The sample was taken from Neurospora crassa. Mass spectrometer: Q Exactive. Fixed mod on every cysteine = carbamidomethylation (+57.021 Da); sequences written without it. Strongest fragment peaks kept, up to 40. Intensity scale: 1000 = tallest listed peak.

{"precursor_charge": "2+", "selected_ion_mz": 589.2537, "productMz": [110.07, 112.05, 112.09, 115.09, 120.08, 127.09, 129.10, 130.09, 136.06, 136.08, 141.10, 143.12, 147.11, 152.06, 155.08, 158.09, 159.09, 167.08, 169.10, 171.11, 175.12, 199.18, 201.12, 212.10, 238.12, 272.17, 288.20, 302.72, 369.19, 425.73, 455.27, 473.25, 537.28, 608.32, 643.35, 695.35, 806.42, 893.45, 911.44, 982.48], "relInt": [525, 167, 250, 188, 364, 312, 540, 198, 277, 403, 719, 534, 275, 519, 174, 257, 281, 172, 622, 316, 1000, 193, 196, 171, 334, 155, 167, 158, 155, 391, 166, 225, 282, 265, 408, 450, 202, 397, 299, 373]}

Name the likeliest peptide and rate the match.
#1 PAS(ph)FSASAFGR	0.98

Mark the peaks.
112.09 [Imm-R-NH3] | 120.08 [Imm-F] | 141.10 [a2] | 158.09 [y1-NH3] | 169.10 [b2] | 175.12 [y1] | 238.12 [b3-H3PO4] | 537.28 [y5] | 608.32 [y6] | 695.35 [y7] | 911.44 [y9-H3PO4] | 982.48 [y10-H3PO4]

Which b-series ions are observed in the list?
b2.

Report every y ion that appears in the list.
y1, y5, y6 and y7.

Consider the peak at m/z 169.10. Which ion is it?
At m/z 169.10: b2, corresponding to the first 2 residues (PA), charge 1+.

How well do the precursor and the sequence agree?
The calculated m/z equals 589.2555; accordingly, the error equals -3.1 ppm.